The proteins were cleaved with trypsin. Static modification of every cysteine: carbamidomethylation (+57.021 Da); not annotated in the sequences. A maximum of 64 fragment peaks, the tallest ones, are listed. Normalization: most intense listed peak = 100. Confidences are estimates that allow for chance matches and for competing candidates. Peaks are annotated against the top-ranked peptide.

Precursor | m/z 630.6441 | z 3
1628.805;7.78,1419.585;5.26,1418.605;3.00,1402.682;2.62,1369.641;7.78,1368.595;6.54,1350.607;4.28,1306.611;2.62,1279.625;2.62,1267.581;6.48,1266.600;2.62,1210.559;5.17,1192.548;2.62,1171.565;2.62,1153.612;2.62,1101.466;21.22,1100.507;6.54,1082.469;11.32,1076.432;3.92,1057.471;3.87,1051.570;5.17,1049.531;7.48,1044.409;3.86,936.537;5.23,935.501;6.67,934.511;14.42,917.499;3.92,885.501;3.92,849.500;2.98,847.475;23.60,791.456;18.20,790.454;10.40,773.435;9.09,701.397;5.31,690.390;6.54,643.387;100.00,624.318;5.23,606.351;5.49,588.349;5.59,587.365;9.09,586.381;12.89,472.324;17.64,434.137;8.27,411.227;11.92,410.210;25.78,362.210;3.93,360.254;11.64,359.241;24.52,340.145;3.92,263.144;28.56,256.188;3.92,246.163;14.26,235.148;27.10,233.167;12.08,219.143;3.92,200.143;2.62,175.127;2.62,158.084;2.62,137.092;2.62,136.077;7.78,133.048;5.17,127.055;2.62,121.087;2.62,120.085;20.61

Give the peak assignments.
359.241: y3; 472.324: y4; 643.387: y6; 790.454: y7; 847.475: y8; 934.511: y9; 1049.531: y10; 1266.600: y12; 263.144: b2; 410.210: b3; 1418.605: b13; 773.435: y7-NH3; 917.499: y9-NH3; 1192.548: y11-NH3; 1350.607: y13-NH3; 1082.469: b10-H2O; 235.148: a2; 362.210: int. FIT; 434.137: int. TGCD; 136.077: immonium Y

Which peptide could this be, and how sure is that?
- YVFITGCDSGFGNLLAR - high